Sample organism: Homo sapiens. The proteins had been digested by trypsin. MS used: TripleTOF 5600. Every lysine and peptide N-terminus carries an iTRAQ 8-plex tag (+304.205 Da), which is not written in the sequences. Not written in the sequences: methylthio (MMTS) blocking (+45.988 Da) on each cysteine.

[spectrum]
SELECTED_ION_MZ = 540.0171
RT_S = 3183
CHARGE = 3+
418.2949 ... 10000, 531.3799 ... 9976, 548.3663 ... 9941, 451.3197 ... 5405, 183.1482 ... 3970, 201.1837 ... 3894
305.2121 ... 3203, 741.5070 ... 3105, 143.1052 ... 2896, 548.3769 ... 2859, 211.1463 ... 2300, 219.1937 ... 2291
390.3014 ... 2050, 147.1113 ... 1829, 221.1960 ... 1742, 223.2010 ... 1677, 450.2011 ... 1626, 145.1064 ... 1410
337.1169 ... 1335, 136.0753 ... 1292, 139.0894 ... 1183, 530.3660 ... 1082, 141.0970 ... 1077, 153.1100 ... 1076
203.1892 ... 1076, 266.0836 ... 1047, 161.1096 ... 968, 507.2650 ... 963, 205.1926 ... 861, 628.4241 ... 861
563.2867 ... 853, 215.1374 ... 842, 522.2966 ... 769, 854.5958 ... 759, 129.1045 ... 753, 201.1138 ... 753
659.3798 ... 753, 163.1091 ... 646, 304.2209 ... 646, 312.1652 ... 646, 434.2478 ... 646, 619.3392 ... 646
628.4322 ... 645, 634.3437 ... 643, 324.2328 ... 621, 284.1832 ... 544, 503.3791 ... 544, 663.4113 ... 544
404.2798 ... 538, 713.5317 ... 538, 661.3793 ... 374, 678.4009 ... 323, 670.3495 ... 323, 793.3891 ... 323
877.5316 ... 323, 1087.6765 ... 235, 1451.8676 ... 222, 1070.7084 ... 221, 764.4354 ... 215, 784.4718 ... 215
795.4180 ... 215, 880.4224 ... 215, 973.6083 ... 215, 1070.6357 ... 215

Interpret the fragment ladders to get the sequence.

The precursor at m/z 540.0171 with charge 3+ has a neutral mass of 1617.029 Da.

y ladder from the C-terminus, baseline water + proton = 19.018:
y1 451.3197: +432.3019 = K(+304.21)
y2 548.3663: +97.0466 = P
y4 764.4354: +216.0691 = tentatively D + T, or E + S, order unknown
y5 877.5316: +113.0962 = L/I
y7 1087.6765: +210.1449 = tentatively L/I + P, order unknown
Remainder from the last y ion to MH+: 530.36 = a mass that would fit L/I + L/I, after taking off the terminal +304.21

b ions read from the N-terminal end; the starting point is a proton (1.007):
b1 418.2949: +417.2876 = L/I with the terminal +304.21
b2 531.3799: +113.0850 = L/I
b3 628.4322: +97.0523 = P
b4 741.5070: +113.0748 = L/I
b5 854.5958: +113.0888 = L/I

These singly charged ions give only part of the sequence: LLPLL[gap 216.0691]PK. L stands for leucine or isoleucine, which have the same mass.

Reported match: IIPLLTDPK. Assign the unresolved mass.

216.0691 Da is TD, whose residues add up to 216.075.
The peptide's calculated mass is 1617.033 Da.

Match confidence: very high, 99%
Ions assigned: 215.14 (LT internal), 305.21 (whole tag), 390.30 (a1), 418.29 (b1), 451.32 (y1), 503.38 (a2), 531.38 (b2), 548.37 (y2), 628.43 (b3), 741.51 (b4), 764.44 (y4), 854.60 (b5), 877.53 (y5), 1070.64 (y7-NH3), 1087.68 (y7)